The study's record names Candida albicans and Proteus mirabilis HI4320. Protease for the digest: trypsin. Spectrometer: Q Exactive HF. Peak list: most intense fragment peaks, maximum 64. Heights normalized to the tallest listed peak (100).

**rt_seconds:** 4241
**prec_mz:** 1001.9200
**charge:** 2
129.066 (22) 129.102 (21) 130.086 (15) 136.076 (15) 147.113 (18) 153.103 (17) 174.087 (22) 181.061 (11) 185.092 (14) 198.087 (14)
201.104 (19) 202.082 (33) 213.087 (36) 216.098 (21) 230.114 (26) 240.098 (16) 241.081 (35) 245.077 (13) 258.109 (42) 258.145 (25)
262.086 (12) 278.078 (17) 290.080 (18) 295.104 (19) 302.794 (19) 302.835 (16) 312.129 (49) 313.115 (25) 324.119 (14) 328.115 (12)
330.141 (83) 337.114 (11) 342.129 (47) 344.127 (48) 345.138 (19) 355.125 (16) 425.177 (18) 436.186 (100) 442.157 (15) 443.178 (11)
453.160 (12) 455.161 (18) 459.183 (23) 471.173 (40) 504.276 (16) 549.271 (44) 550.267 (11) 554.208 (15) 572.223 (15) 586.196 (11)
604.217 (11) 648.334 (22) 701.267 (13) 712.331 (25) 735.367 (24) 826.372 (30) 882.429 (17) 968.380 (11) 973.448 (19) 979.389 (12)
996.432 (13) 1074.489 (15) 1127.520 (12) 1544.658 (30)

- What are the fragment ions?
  {"147.113": "y1 +K", "436.186": "y3 +C[Carbamidomethyl]E", "549.271": "y4 +I", "712.331": "y5 +Y", "826.372": "y6 +N", "973.448": "y7 +F", "1074.489": "y8 +T", "1544.658": "y12", "202.082": "b2 +NS", "330.141": "b3 +Q", "459.183": "b4 +E", "129.102": "y1-H2O", "130.086": "y1-NH3", "258.145": "y2-H2O", "312.129": "b3-H2O", "313.115": "b3-NH3", "442.157": "b4-NH3", "174.087": "a2", "185.092": "PD-CO internal", "198.087": "SQ-H2O internal", "213.087": "PD internal", "216.098": "SQ internal", "230.114": "QE-CO internal", "240.098": "QE-H2O internal", "245.077": "DE internal", "258.109": "QE internal", "262.086": "C[Carbamidomethyl]E-CO internal", "290.080": "C[Carbamidomethyl]E internal", "324.119": "EPD-H2O internal", "342.129": "EPD internal", "345.138": "SQE internal", "471.173": "EPDE internal", "572.223": "PDEET internal", "136.076": "imm Y"}

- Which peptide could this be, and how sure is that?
  NSQEPDEETFNYIC[Carbamidomethyl]EK (99%)

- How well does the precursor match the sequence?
  theoretical_mz=1001.9204; error=-0.4 ppm.

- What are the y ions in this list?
  y1, y3, y4, y5, y6, y7, y8 and y12.

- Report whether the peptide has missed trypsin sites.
  Zero.

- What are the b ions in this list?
  b2, b3 and b4.